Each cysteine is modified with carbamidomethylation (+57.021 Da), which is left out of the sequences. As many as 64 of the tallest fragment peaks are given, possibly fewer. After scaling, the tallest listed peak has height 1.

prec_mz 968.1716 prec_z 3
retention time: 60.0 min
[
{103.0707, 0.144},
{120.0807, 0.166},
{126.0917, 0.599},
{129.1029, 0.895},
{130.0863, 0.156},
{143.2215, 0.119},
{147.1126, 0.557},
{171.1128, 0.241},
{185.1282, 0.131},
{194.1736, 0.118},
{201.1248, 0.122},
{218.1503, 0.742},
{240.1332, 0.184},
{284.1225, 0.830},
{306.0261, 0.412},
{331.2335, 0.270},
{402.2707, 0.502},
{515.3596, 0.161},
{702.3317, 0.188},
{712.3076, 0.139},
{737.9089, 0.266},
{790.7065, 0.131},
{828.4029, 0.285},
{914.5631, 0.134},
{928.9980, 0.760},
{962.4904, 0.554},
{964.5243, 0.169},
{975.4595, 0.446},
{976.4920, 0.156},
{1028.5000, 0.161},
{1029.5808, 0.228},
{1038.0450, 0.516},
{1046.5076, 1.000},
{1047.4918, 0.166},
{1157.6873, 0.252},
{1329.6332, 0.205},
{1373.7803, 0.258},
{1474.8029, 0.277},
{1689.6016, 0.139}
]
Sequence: (ac)-KLGNNCVFAPADVTSEKDVQTALALAK
Conf.: 0.90
PTMs: acetylation on the N-terminus
Elemental formula: C126H208N34O42S
Monoisotopic mass: 2901.4906 Da
Matched intensity: 83%
Bond coverage: 15 of 26
From protein: 3-hydroxyacyl-CoA dehydrogenase type-2 (HSD17B10, Q99714)
Location: 53-79
Species: Homo sapiens
Precursor neutral mass: 2901.493 Da
Residues the ladder does not order: L2-V7, P10-D12, S15-E16, V19-A22
Labelled peaks:
[
{103.0707, 0.144} (none),
{120.0807, 0.166} (imm. F),
{126.0917, 0.599} (none),
{129.1029, 0.895} (y1-H2O),
{130.0863, 0.156} (y1-NH3),
{143.2215, 0.119} (none),
{147.1126, 0.557} (y1),
{171.1128, 0.241} (b1),
{185.1282, 0.131} (int. AL),
{194.1736, 0.118} (none),
{201.1248, 0.122} (y2-NH3),
{218.1503, 0.742} (y2),
{240.1332, 0.184} (int. APA),
{284.1225, 0.830} (int. PAD),
{306.0261, 0.412} (none),
{331.2335, 0.270} (y3),
{402.2707, 0.502} (y4),
{515.3596, 0.161} (y5),
{702.3317, 0.188} (none),
{712.3076, 0.139} (b6-NH3),
{737.9089, 0.266} (y14++),
{790.7065, 0.131} (none),
{828.4029, 0.285} (b7),
{914.5631, 0.134} (y9),
{928.9980, 0.760} (y18++),
{962.4904, 0.554} (precursor-NH3+++),
{964.5243, 0.169} (y19++),
{975.4595, 0.446} (b8),
{976.4920, 0.156} (none),
{1028.5000, 0.161} (b9-H2O),
{1029.5808, 0.228} (y10),
{1038.0450, 0.516} (y20++),
{1046.5076, 1.000} (b9),
{1047.4918, 0.166} (none),
{1157.6873, 0.252} (y11),
{1329.6332, 0.205} (b12),
{1373.7803, 0.258} (y13),
{1474.8029, 0.277} (y14),
{1689.6016, 0.139} (none)
]

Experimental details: Sample species: Homo sapiens. Sample details: run type: fraction series; material: kidney cortex biopsy, pooled; fraction: gel slice 19. Peptides were produced with trypsin as the protease. Instrument used: Q Exactive HF.